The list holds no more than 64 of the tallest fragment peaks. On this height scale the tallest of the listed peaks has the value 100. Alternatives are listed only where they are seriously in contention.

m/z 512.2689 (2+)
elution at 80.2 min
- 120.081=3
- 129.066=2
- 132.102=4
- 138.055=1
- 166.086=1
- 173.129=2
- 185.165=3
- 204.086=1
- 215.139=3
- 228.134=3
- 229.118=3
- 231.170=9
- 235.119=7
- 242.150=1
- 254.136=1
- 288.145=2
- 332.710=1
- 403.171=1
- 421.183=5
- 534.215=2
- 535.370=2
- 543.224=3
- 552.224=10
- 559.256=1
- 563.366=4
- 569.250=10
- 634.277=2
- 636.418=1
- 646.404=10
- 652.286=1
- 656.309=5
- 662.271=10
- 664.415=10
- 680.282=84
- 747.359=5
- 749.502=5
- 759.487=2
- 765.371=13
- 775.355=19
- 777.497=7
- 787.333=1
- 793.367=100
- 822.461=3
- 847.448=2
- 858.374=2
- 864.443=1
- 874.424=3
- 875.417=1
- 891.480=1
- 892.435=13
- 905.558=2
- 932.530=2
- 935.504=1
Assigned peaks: 132.102 -> y1 +L, 231.170 -> y2 +V, 235.119 -> b2 +HP, 421.183 -> b4 +AD, 552.224 -> b5 +M, 680.282 -> b6 +Q, 793.367 -> b7 +L, 892.435 -> b8 +V, 288.145 -> b3-H2O, 403.171 -> b4-H2O, 534.215 -> b5-H2O, 662.271 -> b6-H2O, 775.355 -> b7-H2O, 874.424 -> b8-H2O, 652.286 -> a6, 765.371 -> a7, 864.443 -> a8, 242.150 -> internal QL, 543.224 -> internal PADMQ, 656.309 -> internal PADMQL
Best candidate: HPADMQLVL
Estimated probability: 99%
Molecular formula: C45H74N12O13S; Calculated mass: 1022.5219 Da; Mass error: +1.3 ppm; Explained intensity: 75%; From protein: Kinesin-like protein KIF13B (KIF13B, Q9NQT8); Position in protein: 1259-1267; Species: Homo sapiens; Precursor neutral mass: 1022.523 Da
Apparently also in the isolation window: RLPPVTLQV, charge 2, m/z 511.82; its peaks: 563.366 -> b5, 664.415 -> b6, 777.497 -> b7, 905.558 -> b8

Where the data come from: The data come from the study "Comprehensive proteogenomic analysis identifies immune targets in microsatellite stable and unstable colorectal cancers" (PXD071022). Sampled organism(s): Homo sapiens. Recorded for this sample: material: primary tumor tissue (rectum); clinical group: rectum adenocarcinoma; extract: HLA class I peptides (W6/32 immunoprecipitation). The samples were not digested with a protease. MS instrument: Orbitrap Ascend.